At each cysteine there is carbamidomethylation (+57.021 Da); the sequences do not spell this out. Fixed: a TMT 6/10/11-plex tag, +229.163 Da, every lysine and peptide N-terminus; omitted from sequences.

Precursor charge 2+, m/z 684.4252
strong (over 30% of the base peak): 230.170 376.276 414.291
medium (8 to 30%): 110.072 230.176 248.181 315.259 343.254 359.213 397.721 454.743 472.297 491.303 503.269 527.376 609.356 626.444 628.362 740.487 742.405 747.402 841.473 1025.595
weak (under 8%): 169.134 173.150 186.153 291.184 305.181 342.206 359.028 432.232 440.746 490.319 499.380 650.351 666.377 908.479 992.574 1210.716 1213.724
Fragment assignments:
376.276	y1
491.303	y2
628.362	y3
742.405	y4
841.473	y5
1025.595	y7
343.254	b1
414.291	b2
527.376	b3
626.444	b4
740.487	b5
992.574	b7
315.259	a1
499.380	a3
110.072	immonium H
230.170	tag ion
Suggested sequence: IAIVNHDK - 99%
Modifications: only the fixed ones
Molecular formula: C56[13C]8H108N14[15N]2O16
Calculated monoisotopic mass: 1366.8338 Da
Mass error: +1.5 ppm
Share of listed intensity explained: 65%
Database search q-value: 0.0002
Protein: ATP-binding cassette sub-family E member 1 (ABCE1, P61221)
Order taken from the database: none

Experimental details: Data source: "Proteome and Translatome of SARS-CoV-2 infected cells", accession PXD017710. This one is from Homo sapiens. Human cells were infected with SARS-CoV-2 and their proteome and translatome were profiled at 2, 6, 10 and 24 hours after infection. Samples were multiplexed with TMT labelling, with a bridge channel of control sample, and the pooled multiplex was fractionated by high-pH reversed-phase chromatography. Experimental condition: run type: fraction series; material: cells; fraction: 5. The enzyme used for digestion was trypsin. Precursors were fragmented using HCD; instrument: Q Exactive HF.